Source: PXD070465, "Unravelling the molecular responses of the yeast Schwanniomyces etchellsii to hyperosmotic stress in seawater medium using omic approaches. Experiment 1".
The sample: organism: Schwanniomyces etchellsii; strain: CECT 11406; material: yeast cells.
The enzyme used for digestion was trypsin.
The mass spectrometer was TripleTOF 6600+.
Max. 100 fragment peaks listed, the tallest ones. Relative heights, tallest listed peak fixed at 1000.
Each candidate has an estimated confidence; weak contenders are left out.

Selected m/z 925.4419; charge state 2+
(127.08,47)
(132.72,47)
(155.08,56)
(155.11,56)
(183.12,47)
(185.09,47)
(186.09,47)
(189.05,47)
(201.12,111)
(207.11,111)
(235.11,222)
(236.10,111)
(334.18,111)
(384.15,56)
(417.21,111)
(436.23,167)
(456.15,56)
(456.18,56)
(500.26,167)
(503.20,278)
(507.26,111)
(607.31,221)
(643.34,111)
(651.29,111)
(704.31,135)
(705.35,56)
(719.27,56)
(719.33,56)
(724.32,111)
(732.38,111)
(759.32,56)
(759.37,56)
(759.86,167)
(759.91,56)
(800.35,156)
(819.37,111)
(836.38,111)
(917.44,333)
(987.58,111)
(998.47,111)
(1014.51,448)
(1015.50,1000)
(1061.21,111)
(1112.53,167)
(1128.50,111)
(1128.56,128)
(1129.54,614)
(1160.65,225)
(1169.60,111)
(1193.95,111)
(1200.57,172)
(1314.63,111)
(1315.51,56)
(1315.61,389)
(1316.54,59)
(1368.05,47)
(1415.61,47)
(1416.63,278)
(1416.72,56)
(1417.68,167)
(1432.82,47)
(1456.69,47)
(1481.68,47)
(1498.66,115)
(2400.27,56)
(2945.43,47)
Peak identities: y5 607.31, y7 +YF 917.44, y8 +P 1014.51, y9 +N 1128.56, y11 +DA 1314.63, b2 +SF 235.11, b3 +V 334.18, b6 +TTD 651.29, b8 +AN 836.38, b4-H2O 417.21, b8-NH3 819.37, a2 207.11
Peptide call: SFVTTDANPYFDAFVR, 0.99
Precursor mass error: +0.5 ppm | Backbone bonds with an ion: 8 of 15 | Order taken from the database: S1-F2, Y10-F11, D12-R16